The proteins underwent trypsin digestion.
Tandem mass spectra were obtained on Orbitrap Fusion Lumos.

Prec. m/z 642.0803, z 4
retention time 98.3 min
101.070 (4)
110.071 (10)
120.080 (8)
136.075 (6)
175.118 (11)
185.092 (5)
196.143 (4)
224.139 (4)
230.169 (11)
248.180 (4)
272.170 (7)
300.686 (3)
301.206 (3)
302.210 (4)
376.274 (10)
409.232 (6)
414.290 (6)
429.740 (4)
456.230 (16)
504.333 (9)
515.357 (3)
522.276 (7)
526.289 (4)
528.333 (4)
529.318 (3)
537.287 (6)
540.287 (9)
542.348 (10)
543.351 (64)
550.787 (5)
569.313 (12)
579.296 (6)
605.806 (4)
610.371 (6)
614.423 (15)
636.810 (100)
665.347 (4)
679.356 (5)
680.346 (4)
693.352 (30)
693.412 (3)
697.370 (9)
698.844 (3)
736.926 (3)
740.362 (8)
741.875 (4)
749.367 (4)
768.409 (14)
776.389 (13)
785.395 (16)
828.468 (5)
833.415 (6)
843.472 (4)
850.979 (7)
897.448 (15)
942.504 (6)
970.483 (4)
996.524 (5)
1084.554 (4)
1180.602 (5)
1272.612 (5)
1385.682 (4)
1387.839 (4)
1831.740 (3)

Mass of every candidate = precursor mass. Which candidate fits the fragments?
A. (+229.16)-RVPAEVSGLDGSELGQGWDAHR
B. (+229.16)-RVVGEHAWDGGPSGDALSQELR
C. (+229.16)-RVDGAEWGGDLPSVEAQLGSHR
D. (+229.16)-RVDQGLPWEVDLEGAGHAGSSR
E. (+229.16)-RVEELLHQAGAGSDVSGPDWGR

C. How many b and y ions does each candidate match? 1 for A, 2 for B, 17 for C, 2 for D and 1 for E.

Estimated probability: 99%
Matched peaks:
ion	m/z
b10++	636.810
b11++	693.352
b13++	785.395
y4	456.230
y8	897.448
y7	768.409
b13-H2O++	776.389
y5	569.313
y1	175.118
whole tag	230.169
immonium H	110.071
y6	697.370
b7++	522.276
b9++	579.296
PS internal	185.092
y6-H2O	679.356
b8++	550.787
y9	996.524
y11	1180.602
b10	1272.612
y6-NH3	680.346
b12++	741.875
immonium Q	101.070
b3++	300.686